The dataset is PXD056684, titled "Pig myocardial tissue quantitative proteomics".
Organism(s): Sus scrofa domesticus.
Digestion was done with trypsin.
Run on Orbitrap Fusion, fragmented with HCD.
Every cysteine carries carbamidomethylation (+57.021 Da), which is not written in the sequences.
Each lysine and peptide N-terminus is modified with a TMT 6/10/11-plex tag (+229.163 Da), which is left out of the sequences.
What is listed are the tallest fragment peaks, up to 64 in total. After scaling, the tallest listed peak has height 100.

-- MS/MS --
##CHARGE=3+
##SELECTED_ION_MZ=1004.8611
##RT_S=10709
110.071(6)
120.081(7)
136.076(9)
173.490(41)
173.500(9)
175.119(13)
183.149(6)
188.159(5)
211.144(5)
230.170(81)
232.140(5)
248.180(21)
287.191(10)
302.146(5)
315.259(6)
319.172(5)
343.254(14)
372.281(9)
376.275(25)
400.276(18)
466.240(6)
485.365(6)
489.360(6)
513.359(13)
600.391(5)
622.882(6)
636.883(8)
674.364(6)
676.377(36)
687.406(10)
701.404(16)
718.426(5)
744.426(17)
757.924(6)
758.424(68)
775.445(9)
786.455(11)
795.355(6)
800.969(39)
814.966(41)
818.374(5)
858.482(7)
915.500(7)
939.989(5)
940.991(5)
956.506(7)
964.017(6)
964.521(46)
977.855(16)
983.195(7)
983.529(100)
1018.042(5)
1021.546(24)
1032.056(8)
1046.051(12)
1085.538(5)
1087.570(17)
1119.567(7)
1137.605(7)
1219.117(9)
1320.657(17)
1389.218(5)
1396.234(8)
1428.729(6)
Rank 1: GLLSGEEKENLPSDYM(+15.99)VPIFSGR
ID confidence: near certain, 99%
Chemical formula: C128[13C]8H216N30[15N]2O42S
Calculated monoisotopic mass: 3011.5680 Da
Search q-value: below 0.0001
Fragment assignments:
ion	m/z
immonium F	120.08
immonium Y	136.08
y1	175.12
cleaved tag	230.17
y2	232.14
b1	287.19
y3-17	302.15
y3	319.17
a2	372.28
b2	400.28
y4	466.24
a3	485.37
b3	513.36
b4	600.39
b8^2+	636.88
y6	676.38
b9^2+	701.40
b10^2+	758.42
y7	775.45
b6	786.46
b11^2+	814.97
y8-64	858.48
b7	915.50
b14^2+	964.52
precursor-64^3+	983.53
y9-64	1021.55
b15^2+	1046.05
y9	1085.54
b16^2+	1119.57
y12-64	1320.66